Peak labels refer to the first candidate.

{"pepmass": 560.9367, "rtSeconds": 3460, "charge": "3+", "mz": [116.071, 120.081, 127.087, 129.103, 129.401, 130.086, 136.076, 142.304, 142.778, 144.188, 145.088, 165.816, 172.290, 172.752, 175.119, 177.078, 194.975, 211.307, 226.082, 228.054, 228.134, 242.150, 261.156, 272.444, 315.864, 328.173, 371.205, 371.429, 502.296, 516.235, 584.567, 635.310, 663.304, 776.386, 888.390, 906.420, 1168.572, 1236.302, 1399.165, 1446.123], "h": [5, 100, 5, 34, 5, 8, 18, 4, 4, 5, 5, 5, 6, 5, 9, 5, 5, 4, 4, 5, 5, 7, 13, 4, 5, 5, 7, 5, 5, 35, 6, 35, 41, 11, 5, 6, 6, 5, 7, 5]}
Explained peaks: 261.16: y2+ +NK, 502.30: y4+ +LQ, 328.17: b3+ +RGN, 516.24: b5+ +MG, 663.30: b6+ +F, 776.39: b7+ +L, 129.10: y1-H2O+, 130.09: y1-NH3+, 371.21: y3-H2O+, 888.39: y7-NH3+, 635.31: a6+, 228.13: internal LN, 242.15: internal LQ, 120.08: immonium F
Proposed sequence: RGNMGFLNEC[Carbamidomethyl]LQNK
Confidence: fairly high
Other contenders: -
Calculated mass: 1679.7872 Da | Cleavages seen: 6 of 13 | Measured neutral mass: 1679.788 Da

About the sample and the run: Proteins were digested with trypsin. These spectra were measured on Q Exactive.